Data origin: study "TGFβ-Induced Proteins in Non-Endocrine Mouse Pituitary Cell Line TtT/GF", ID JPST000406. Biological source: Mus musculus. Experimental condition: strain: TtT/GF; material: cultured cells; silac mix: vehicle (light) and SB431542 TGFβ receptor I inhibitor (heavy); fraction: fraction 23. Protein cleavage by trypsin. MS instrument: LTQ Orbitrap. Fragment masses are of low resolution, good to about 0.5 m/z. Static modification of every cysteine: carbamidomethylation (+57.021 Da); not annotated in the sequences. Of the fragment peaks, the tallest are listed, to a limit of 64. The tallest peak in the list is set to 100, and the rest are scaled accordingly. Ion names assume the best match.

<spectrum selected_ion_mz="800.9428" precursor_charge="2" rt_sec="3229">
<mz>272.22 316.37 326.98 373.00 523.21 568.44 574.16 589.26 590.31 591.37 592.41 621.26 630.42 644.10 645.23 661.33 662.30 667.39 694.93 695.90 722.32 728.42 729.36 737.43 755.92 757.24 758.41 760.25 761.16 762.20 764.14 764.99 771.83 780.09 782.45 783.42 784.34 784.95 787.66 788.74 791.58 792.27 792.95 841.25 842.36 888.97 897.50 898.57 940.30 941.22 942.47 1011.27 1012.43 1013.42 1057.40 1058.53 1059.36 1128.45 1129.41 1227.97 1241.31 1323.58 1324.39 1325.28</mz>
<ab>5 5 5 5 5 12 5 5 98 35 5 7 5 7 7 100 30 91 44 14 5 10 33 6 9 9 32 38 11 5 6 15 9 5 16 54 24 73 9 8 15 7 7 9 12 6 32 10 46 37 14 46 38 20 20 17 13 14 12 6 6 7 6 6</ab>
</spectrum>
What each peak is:
590.31 y5
661.33 y6
760.25 y7
897.50 y8
1057.40 y9
1128.45 y10
621.26 y11^2
694.93 y12^2
841.25 b7
940.30 b8
1011.27 b9
1323.58 b12
644.10 y6-NH3
791.58 precursor-H2O^2
591.37 y5 M+1
662.30 y6 M+1
761.16 y7 M+1
898.57 y8 M+1
1012.43 b9 M+1
1129.41 y10 M+1
1324.39 b12 M+1
Hits: {"LVFLACHVAPTNPR(+6)": "99%"}
Modifications: a heavy SILAC label on R14
Theoretical neutral mass: 1599.8651 Da
Error: +3.7 ppm
Backbone bonds with an ion: 9 of 13
Source protein: DNA replication licensing factor MCM6 (Mcm6, P97311)
Order not shown by the fragments: L1-V2, P10-N12, P13-R14